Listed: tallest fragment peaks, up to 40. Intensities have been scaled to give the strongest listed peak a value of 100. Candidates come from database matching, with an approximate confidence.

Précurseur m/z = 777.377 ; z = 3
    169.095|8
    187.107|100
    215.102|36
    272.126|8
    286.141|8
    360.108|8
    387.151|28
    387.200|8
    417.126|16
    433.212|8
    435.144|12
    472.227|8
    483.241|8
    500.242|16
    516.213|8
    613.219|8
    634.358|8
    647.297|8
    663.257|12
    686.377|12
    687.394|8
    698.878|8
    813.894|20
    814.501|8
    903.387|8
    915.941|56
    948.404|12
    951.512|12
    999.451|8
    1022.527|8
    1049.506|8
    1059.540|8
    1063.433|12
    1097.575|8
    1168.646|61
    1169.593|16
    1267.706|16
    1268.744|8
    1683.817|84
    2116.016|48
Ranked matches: {"DVGDLFGDDEVPEQKPSNVAAK": "90%"}
Modifications: none | Monoisotopic mass: 2329.1074 Da | Backbone bonds with an ion: 10 of 21 | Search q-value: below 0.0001 | Precursor neutral mass: 2329.109 Da | Residues the ladder does not order: D1-V2, P12-K15, P16-K22
Labelled peaks:
    169.095|8 (none)
    187.107|100 (a2)
    215.102|36 (b2)
    272.126|8 (b3)
    286.141|8 (int GDL)
    360.108|8 (none)
    387.151|28 (b4)
    387.200|8 (none)
    417.126|16 (int GDDE)
    433.212|8 (none)
    435.144|12 (none)
    472.227|8 (none)
    483.241|8 (none)
    500.242|16 (b5)
    516.213|8 (none)
    613.219|8 (none)
    634.358|8 (y12 2+)
    647.297|8 (b6)
    663.257|12 (none)
    686.377|12 (y7)
    687.394|8 (none)
    698.878|8 (y13 2+)
    813.894|20 (y15 2+)
    814.501|8 (none)
    903.387|8 (none)
    915.941|56 (y17 2+)
    948.404|12 (none)
    951.512|12 (none)
    999.451|8 (none)
    1022.527|8 (none)
    1049.506|8 (y20-H2O 2+)
    1059.540|8 (none)
    1063.433|12 (b10)
    1097.575|8 (none)
    1168.646|61 (y11)
    1169.593|16 (none)
    1267.706|16 (y12)
    1268.744|8 (none)
    1683.817|84 (y16)
    2116.016|48 (y20)

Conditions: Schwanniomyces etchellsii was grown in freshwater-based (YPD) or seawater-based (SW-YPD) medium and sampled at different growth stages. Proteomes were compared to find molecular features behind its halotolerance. Sample conditions: organism: Schwanniomyces etchellsii; strain: CECT 11406; material: yeast cells. Peptides were produced with trypsin as the protease. Mass spectrometer used: TripleTOF 6600+.